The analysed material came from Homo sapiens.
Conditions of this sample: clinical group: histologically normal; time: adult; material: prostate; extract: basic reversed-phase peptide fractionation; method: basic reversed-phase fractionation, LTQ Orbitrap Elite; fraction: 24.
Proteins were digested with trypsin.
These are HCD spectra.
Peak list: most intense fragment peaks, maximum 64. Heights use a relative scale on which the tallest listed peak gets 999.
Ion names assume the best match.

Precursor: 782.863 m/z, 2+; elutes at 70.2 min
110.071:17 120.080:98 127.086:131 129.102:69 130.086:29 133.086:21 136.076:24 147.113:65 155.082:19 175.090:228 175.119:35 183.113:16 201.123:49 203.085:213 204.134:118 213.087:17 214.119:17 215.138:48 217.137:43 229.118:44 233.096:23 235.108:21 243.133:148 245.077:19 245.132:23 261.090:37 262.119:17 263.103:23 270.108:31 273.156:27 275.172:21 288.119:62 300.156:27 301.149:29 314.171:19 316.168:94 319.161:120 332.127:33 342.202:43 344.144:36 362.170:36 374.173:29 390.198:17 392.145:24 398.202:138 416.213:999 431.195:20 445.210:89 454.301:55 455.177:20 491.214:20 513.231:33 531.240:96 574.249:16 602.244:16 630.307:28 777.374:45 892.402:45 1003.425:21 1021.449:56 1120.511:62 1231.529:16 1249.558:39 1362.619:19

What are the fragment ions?
416.213 y(4), 175.090 a(2), 203.085 b(2), 243.133 internal IE, 398.202 y(4)-H2O, 319.161 y(3), 204.134 y(2), 120.080 imm(F), 531.240 y(5), 316.168 b(3), 445.210 b(4), 129.102 y(1)-H2O, 147.113 y(1), 1120.511 y(10), 1021.449 y(9), 201.123 internal EV-CO, 215.138 internal IE-CO, 892.402 y(8), 777.374 y(7), 229.118 internal EV, 217.137 internal MI-CO, 342.202 internal IEV, 1249.558 y(11), 344.144 internal VED, 362.170 internal DFV, 513.231 y(5)-H2O, 270.108 internal PN(+0.98)G, 301.149 y(3)-H2O, 374.173 internal MIE, 130.086 y(1)-NH3, 630.307 y(6), 392.145 internal EDF, 263.103 internal DF, 245.132 internal MI, 1003.425 y(9)-H2O, 235.108 internal DF-CO, 491.214 internal VEDF, 245.077 internal ED, 213.087 internal DP

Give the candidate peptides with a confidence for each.
AMIEVEDFVDPN(+0.98)GK
Certainty: secure, 99%
Close rivals: -

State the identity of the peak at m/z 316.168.
Ion b(3) is the peak at m/z 316.168: the first 3 residues (AMI), charge 1+.

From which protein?
Golgi-specific brefeldin A-resistance guanine nucleotide exchange factor 1 (GBF1, Q92538), residues 1047 to 1060.